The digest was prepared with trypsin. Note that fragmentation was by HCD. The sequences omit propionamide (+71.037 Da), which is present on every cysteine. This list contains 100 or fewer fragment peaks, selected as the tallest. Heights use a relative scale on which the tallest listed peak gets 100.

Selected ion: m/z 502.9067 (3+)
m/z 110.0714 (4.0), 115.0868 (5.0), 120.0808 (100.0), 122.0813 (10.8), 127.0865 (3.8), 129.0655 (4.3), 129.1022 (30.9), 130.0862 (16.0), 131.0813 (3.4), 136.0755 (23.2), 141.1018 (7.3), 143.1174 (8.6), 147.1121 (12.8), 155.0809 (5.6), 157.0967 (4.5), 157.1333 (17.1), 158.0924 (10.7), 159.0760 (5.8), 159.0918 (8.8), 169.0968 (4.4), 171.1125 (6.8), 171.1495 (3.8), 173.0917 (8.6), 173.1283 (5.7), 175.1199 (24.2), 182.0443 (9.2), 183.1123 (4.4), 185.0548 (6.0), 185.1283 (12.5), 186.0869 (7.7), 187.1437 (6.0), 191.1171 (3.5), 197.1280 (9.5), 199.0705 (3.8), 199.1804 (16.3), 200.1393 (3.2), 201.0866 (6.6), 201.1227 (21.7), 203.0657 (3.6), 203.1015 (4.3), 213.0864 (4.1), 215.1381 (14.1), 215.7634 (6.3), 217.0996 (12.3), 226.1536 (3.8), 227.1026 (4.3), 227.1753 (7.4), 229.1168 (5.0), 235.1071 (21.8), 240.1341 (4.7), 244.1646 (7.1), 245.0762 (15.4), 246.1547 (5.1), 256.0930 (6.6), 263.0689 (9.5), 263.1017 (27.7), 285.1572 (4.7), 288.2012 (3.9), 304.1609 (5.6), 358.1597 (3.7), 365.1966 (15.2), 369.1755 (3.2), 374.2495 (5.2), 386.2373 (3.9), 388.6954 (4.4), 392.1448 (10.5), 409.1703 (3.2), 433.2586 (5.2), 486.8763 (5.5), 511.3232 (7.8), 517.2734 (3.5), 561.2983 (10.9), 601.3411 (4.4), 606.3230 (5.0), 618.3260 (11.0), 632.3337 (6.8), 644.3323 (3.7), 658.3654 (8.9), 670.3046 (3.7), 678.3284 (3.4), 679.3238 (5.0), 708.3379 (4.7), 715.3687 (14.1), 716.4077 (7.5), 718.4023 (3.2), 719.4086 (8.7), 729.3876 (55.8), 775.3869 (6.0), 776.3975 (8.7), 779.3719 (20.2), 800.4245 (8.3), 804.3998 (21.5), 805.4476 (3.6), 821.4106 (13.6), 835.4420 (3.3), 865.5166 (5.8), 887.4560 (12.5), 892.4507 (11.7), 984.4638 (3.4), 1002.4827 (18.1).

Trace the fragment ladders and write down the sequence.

The precursor appears at m/z 502.9067 with charge 3+; its neutral mass is 1505.698 Da.

In the y series, reading runs from the C-terminus and begins at water plus a proton (19.018):
y1 175.1199: +156.1021 = R
y2 246.1547: +71.0348 = A
y3 374.2495: +128.0948 = K
y5 632.3337: +258.0842 = maybe E + E
y6 729.3876: +97.0539 = P
y7 800.4245: +71.0369 = A
y8 887.4560: +87.0315 = S
y9 1002.4827: +115.0267 = D
From: last y ion; to: whole peptide (MH+); difference: 504.22 = a stretch of undetermined residues

b-ion series, N-terminus onward, starting at 1.007 (a proton):
b2 263.1017: +262.0944 = maybe D + F, or M + M; order not shown
b3 392.1448: +129.0431 = E

b 392.1448 plus y 1002.4827 differs from the neutral mass plus two protons by 113.09 = L/I

Combined: [gap 262.0944]ELDSAP[gap 258.0842]KAR. These steps give only the mass of each gap. L stands for leucine or isoleucine, which have the same mass.

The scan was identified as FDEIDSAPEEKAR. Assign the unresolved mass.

262.0944: FD, 262.095 by calculation
258.0842: EE, 258.085 by calculation
The peptide's calculated mass is 1505.700 Da.

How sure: 99%
Marked peaks:
120.0808: imm(F)
158.0924: y1-NH3
175.1199: y1
235.1071: a2
246.1547: y2
263.1017: b2
358.1597: internal DEI
365.1966: y6++
374.2495: y3
392.1448: b3
632.3337: y5
729.3876: y6
800.4245: y7
887.4560: y8
984.4638: y9-H2O
1002.4827: y9